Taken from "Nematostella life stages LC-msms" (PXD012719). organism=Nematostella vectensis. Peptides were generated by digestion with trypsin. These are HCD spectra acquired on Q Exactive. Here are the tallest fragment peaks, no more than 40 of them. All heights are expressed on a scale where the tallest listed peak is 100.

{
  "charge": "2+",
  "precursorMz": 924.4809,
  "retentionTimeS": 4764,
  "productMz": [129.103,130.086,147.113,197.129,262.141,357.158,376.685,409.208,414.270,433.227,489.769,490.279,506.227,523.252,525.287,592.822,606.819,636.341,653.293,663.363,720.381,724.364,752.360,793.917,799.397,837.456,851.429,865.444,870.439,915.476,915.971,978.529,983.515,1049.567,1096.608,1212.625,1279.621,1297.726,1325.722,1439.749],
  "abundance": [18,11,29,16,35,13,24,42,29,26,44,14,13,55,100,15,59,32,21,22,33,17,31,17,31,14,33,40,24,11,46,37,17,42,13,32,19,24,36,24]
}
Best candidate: RAC[Carbamidomethyl]QHVILAYLNFDK 0.99
Modifications: carbamidomethylation on C3; Monoisotopic mass: 1846.9512 Da; Share of listed intensity explained: 89%; Cleavages seen: 10 of 14; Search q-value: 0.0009; Taxon: Nematostella vectensis; Observed mass: 1846.947 Da; Specificity: one end was not made by the enzyme
Peak labels:
y(1) +K	147.113
y(2) +D	262.141
y(3) +F	409.208
y(4) +N	523.252
y(5) +L	636.341
y(6) +Y	799.397
y(7) +A	870.439
y(8) +L	983.515
y(9) +I	1096.608
b(5)	653.293
b(6) +V	752.360
b(7) +I	865.444
b(7)(2+)	433.227
b(8) +L	978.529
b(8)(2+)	489.769
b(9) +A	1049.567
b(9)(2+)	525.287
b(10) +Y	1212.625
b(10)(2+)	606.819
b(11) +L	1325.722
b(11)(2+)	663.363
b(12) +N	1439.749
b(12)(2+)	720.381
b(13)(2+) +F	793.917
b(14)(2+) +D	851.429
y(1)-H2O	129.103
y(1)-NH3	130.086
y(4)-NH3	506.227
a(6)	724.364
a(7)	837.456
a(11)	1297.726
precursor-H2O(2+)	915.476
precursor-NH3(2+)	915.971